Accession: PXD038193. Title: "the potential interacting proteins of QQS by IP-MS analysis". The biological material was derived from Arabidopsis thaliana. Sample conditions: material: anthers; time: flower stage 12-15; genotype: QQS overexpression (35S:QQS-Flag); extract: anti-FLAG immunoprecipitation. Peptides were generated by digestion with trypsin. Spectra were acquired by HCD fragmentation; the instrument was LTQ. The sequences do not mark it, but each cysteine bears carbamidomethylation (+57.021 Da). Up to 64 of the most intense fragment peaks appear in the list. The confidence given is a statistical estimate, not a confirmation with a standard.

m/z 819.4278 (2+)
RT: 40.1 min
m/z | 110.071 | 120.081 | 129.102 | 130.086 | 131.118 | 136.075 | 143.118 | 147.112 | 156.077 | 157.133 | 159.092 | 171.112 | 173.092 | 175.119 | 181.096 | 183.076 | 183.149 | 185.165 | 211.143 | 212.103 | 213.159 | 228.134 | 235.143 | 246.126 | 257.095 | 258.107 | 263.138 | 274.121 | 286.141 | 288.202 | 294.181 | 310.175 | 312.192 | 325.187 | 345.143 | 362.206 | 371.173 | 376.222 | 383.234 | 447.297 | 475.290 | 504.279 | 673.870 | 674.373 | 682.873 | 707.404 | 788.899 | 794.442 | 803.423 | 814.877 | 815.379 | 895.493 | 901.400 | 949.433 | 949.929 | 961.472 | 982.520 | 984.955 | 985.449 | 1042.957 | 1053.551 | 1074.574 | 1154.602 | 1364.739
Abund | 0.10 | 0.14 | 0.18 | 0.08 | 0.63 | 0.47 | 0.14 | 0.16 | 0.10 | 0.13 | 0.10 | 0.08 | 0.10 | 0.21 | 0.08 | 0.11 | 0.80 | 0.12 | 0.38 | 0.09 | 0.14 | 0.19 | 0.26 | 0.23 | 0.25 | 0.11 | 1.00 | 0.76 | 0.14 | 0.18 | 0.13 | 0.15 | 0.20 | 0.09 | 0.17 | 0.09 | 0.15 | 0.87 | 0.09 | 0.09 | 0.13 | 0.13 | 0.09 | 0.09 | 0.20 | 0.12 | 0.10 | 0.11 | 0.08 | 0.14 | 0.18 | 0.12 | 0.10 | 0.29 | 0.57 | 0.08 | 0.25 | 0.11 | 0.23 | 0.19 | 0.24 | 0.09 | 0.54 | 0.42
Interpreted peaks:
  129.10 y1-H2O
  130.09 y1-NH3
  136.08 imm(Y)
  147.11 y1
  246.13 a2
  274.12 b2
  294.18 int PIT-H2O
  310.18 y2
  312.19 int PIT
  371.17 b3
  504.28 int LNIY
  673.87 y13-H2O 2+
  674.37 y13-H2O 2+ M+1
  682.87 y13 2+
  707.40 y6
  794.44 y7
  895.49 y8
  982.52 y9
  1053.55 y10
  1154.60 y11
  1364.74 y13
Sequence: LCPITASTSGLNIYK
How sure: 90%
Mods: only the fixed ones
Monoisotopic mass: 1636.8494 Da
Intensity explained: 34%
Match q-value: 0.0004